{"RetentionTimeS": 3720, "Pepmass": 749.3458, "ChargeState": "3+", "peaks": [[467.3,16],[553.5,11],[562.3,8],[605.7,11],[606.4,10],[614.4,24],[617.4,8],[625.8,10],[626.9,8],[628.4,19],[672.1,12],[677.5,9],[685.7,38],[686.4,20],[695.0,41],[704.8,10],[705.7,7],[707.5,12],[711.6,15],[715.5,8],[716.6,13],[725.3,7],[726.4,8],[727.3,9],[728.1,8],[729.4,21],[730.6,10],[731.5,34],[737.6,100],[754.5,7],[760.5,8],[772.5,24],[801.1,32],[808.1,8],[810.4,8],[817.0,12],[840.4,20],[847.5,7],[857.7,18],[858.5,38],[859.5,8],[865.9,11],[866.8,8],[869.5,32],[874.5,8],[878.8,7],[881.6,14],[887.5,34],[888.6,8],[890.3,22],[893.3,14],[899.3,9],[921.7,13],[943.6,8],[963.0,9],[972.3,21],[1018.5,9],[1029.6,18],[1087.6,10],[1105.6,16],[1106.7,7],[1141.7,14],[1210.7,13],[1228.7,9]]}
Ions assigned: y3 (467.3), y9++ (553.5), b12-H2O++ (562.3), y4 (614.4), b7 (628.4), y12++ (695.0), y5 (715.5), b8 (729.4), y6-H2O (754.5), y6 (772.5), y14-H2O++ (801.1), b17-H2O++ (808.1), b17++ (817.0), b9 (858.5), b9 13C (859.5), y7-H2O (869.5), b18-H2O++ (881.6), y7 (887.5), y7 13C (888.6), y17-H2O++ (943.6), b19-H2O++ (963.0), b19++ or y18-H2O++ (972.3), y8 (1018.5), y9-H2O (1087.6), y9 (1105.6), y9 13C (1106.7), b12 (1141.7), b13-H2O (1210.7), b13 (1228.7)
Proposed sequence: VADGTALTEPSVSMDGTFYER
Estimated probability: 99%
Molecular formula: C96H148N24O36S
Cleavages seen: 10 of 20
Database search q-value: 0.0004
From protein: MBG domain-containing protein (SAMN02745229_04142, A0A1M6GV77)
Position in protein: 217-237
Organism: Butyrivibrio fibrisolvens
Measured neutral mass: 2245.016 Da
Order not fixed by the main ion series: V1-L7, P10-V12, Y19-R21

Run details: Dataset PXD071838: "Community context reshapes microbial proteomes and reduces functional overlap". The peptides come from proteins digested with trypsin. The data were collected using CID fragmentation. Fragment tolerance: 0.5 m/z.